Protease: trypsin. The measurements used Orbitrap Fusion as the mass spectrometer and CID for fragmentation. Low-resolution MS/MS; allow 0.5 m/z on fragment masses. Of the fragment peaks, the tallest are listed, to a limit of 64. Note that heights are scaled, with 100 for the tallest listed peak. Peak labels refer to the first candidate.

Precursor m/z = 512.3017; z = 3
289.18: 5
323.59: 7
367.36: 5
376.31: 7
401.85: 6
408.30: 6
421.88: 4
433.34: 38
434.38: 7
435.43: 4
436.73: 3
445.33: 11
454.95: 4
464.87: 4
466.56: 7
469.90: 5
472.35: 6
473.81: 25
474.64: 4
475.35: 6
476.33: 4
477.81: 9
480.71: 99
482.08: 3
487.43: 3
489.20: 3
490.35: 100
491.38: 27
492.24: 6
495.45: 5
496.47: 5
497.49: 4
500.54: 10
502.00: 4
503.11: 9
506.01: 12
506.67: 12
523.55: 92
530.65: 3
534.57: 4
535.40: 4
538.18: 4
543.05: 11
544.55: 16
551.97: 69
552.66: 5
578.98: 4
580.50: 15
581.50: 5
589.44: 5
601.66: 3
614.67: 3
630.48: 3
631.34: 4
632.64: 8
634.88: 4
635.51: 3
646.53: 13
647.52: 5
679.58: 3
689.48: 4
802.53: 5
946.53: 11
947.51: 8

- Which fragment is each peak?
  376.31 → y1
433.34 → y2
490.35 → y3
589.44 → y4
646.53 → y5
480.71 → y8(2+)
689.48 → b7
802.53 → b8
401.85 → b8(2+)
445.33 → b9(2+)
946.53 → b10
473.81 → b10(2+)
523.55 → b11(2+)
551.97 → b12(2+)
580.50 → b13(2+)
543.05 → b12-H2O(2+)
506.67 → precursor-H2O(3+)
434.38 → y2 13C
491.38 → y3 13C
647.52 → y5 13C
947.51 → b10 13C

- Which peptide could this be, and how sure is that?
  VHAPGLNLSGVGGK[TMT6plex] - confident, 99%

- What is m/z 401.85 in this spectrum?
  For m/z 401.85, the assignment is b8(2+): the first 8 residues (VHAPGLNL), charge 2+.

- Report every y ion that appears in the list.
  y1, y2, y3, y4, y5 and y8.

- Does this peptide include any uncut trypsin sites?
  No site was missed.